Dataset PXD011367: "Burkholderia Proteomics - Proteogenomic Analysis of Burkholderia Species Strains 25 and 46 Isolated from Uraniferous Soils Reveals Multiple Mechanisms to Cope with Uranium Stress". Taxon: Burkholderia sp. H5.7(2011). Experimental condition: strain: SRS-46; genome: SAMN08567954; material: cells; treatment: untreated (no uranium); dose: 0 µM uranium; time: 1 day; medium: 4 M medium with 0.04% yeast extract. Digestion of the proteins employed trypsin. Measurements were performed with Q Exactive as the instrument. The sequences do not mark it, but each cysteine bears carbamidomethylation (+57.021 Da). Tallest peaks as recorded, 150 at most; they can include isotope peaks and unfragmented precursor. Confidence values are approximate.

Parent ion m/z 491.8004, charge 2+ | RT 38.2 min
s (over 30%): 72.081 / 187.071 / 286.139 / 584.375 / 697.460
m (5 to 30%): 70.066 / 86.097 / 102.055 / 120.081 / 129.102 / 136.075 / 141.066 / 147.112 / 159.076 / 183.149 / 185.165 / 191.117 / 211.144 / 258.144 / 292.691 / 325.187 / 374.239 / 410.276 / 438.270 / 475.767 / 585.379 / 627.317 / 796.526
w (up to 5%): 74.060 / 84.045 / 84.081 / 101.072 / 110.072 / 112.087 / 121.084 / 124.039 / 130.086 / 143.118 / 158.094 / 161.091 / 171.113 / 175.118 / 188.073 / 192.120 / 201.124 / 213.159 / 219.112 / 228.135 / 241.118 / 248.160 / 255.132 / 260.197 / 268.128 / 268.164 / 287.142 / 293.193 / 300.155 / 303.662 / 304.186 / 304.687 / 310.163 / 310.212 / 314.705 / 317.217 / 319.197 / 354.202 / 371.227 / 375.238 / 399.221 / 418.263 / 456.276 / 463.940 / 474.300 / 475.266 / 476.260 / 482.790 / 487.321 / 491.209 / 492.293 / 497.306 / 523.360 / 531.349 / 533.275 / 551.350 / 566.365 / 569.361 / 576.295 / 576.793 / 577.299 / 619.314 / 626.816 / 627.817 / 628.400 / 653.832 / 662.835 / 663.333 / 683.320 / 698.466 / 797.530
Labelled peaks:
584.38  y6
187.07  b2
72.08  V immonium
286.14  b3
697.46  y7
159.08  a2
86.10  L/I immonium
796.53  y8
374.24  y4
70.07  P immonium
292.69  y6++
585.38  y6 13C
185.17  int. VL-CO
183.15  int. LP-CO
438.27  int. PIGGL
258.14  a3
325.19  int. PIGG
129.10  y1-H2O
211.14  int. LP
147.11  y1
102.06  E immonium
487.32  y5
84.08  K-NH3 immonium
317.22  y3
797.53  y8 13C
698.47  y7 13C
84.05  E-H2O immonium
213.16  int. VL
287.14  b3 13C
371.23  a4
130.09  y1-NH3
399.22  b4
310.21  int. VLP
171.11  int. IG
268.13  b3-H2O
228.14  int. IGG
143.12  int. IG-CO
188.07  b2 13C
293.19  y6++ 13C
482.79  p-H2O++
268.16  int. PIG
260.20  y2
Proposed peptide: GEVLPIGGLK, probability 0.99
PTMs: none | Elemental formula: C45H79N11O13 | Theoretical neutral mass: 981.5859 Da | Precursor error: +0.4 ppm | Matched intensity: 75% | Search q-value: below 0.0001 | Measured neutral mass: 981.586 Da | Order taken from the database: G1-E2